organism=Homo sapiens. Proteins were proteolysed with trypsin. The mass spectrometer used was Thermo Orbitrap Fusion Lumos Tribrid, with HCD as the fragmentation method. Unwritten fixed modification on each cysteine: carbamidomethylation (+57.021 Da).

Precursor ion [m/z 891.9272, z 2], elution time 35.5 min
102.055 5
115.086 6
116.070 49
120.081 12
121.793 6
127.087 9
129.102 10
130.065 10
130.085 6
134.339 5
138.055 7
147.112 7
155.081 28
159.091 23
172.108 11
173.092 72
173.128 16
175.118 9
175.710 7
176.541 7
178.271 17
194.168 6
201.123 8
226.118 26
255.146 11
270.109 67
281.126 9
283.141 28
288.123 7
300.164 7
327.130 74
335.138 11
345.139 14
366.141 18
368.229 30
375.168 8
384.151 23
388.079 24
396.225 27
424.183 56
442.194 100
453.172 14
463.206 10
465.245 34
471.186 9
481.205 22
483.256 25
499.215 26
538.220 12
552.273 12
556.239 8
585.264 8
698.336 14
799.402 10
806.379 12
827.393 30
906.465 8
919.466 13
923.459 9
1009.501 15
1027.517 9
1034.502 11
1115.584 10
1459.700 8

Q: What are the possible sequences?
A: SLPGAGLSSQELSGGPGDGP
Assignment confidence: almost certain, 99%

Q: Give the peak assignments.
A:
imm(E) 102.055
y1 116.070
y2-H2O 155.081
y2 173.092
a2 173.128
b2 201.123
int PGA 226.118
y3-H2O 270.109
int PGAG 283.141
y3 288.123
y4-H2O 327.130
y4 345.139
int PGAGL 396.225
y5-H2O 424.183
y5 442.194
b6-H2O 465.245
y6-H2O 481.205
b6 483.256
y6 499.215
y7-H2O 538.220
y7 556.239
b11-H2O 1009.501
b11 1027.517

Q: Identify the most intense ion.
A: m/z 442.194 is labelled y5, which refers to the last 5 residues (PGDGP), charge 1+.

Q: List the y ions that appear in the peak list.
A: y1, y2, y3, y4, y5, y6 and y7.

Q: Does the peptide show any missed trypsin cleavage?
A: Count: 0.